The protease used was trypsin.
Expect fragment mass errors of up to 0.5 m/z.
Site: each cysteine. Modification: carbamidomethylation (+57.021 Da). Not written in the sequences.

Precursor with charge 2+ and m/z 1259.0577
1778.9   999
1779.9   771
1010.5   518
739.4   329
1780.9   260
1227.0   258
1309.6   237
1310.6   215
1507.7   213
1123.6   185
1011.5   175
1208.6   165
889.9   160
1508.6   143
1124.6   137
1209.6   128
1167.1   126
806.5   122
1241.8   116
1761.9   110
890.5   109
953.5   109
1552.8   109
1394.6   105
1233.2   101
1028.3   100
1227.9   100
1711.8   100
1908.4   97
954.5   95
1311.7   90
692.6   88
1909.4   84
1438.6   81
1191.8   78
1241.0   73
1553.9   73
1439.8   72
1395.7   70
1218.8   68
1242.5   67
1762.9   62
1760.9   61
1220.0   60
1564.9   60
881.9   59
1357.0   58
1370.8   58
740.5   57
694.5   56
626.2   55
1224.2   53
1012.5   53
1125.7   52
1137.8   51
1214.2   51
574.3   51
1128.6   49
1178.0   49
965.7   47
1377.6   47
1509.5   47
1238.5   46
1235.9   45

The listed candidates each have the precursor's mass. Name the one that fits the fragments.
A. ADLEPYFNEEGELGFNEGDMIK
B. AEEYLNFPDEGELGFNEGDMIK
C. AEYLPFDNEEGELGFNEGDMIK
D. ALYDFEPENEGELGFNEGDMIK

Option D. Matched b and y ions by option: 12 for A, 13 for B, 13 for C and 20 for D.

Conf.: 99%
Interpreted peaks: 692.6 = y6; 739.4 = b6; 740.5 = b6 13C; 806.5 = y7; 889.9 = y16++; 953.5 = y8; 1010.5 = y9; 1011.5 = y9 13C; 1028.3 = y18++; 1123.6 = y10; 1124.6 = y10 13C; 1167.1 = y20++; 1208.6 = b10; 1209.6 = b10 13C; 1309.6 = y12; 1310.6 = y12 13C; 1377.6 = b12-NH3; 1394.6 = b12; 1395.7 = b12 13C; 1438.6 = y13; 1439.8 = y13 13C; 1507.7 = b13; 1508.6 = b13 13C; 1552.8 = y14; 1553.9 = y14 13C; 1564.9 = b14; 1711.8 = b15; 1760.9 = y16-H2O; 1778.9 = y16; 1779.9 = y16 13C